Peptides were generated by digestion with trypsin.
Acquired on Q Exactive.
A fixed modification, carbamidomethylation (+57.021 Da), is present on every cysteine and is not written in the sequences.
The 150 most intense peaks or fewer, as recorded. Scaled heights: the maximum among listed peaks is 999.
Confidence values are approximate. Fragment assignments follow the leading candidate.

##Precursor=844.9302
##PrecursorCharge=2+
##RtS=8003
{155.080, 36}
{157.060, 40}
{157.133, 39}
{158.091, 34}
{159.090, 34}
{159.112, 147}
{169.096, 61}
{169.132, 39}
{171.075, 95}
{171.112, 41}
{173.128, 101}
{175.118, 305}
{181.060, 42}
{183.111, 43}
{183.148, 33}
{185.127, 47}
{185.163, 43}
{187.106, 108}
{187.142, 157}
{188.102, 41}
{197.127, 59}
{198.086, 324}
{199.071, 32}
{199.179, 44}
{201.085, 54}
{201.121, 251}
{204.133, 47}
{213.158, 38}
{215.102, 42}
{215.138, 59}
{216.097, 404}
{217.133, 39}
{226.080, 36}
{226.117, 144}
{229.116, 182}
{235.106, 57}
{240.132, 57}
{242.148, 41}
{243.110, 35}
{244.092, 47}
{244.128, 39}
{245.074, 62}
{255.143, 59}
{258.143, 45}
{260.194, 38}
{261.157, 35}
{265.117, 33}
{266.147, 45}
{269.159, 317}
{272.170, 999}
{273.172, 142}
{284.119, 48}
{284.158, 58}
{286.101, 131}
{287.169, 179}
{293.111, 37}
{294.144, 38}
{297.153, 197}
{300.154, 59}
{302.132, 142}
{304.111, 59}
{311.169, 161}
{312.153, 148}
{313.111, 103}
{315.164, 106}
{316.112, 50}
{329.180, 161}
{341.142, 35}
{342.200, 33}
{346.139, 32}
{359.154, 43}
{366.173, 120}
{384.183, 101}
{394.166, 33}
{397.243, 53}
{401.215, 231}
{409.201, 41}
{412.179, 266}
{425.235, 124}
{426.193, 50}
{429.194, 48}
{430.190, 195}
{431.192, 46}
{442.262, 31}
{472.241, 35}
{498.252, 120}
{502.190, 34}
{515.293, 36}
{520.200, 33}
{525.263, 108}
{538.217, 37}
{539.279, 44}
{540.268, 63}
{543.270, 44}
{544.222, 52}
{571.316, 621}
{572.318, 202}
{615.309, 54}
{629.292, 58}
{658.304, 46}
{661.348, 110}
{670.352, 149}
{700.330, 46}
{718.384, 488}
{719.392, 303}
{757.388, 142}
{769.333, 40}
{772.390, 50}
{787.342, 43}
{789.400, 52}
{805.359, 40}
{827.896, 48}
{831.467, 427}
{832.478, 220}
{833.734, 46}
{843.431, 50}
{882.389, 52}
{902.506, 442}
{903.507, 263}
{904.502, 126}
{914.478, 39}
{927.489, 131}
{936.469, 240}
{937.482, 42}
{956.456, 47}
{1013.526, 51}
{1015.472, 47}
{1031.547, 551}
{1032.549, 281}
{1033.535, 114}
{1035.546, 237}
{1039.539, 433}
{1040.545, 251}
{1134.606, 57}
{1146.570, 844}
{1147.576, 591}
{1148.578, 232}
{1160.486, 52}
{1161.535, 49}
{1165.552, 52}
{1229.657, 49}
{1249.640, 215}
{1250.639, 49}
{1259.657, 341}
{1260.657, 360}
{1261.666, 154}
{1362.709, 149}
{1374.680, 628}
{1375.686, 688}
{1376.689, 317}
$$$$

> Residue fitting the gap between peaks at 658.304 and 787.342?
The peaks are 129.038 apart, matching glutamate (E) with residue mass 129.043.

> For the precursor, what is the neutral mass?
It comes to 1687.846 Da, via (m/z − 1.00728) × 2.

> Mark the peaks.
y1 +R at 175.12; y2 +P at 272.17; y3 +E at 401.22; y5 +GL at 571.32; y6 +F at 718.38; y7 +L at 831.47; y8 +A at 902.51; y9 +E at 1031.55; y10 +D at 1146.57; y11 +L at 1259.66; y12 +D at 1374.68; b3 +AGS at 216.10; b4 +V at 315.16; b5 +D at 430.19; b6 +L at 543.27; b7 +D at 658.30; b8 +E at 787.34; y1-NH3 at 158.09; y2-NH3 at 255.14; y3-NH3 at 384.18; y9-H2O at 1013.53; b3-H2O at 198.09; b4-H2O at 297.15; b5-H2O at 412.18; b6-H2O at 525.26; b8-H2O at 769.33; a3 at 188.10; a4 at 287.17; internal AL-CO at 157.13; internal SV-CO at 159.11; internal SV-H2O at 169.10; internal GL at 171.11; internal AL at 185.13; internal SV at 187.11; internal EA at 201.09; internal DL-CO at 201.12; internal VD at 215.10; internal GSV-H2O at 226.12; internal DL at 229.12; internal GSV at 244.13; internal DE at 245.07; internal LF at 261.16; internal GLE at 300.15; internal SVD at 302.13; internal DEA at 316.11; internal GSVD at 359.15; internal LDEA at 429.19; y2 13C at 273.17; b5 13C at 431.19; y5 13C at 572.32; y6 13C at 719.39; y8 13C at 903.51; y9 13C at 1032.55; y10 13C at 1147.58; y10 13C2 at 1148.58; y11 13C at 1260.66; y11 13C2 at 1261.67; y12 13C at 1375.69; y12 13C2 at 1376.69

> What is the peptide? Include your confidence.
{"AGSVDLDEALFGLEPR": "99%"}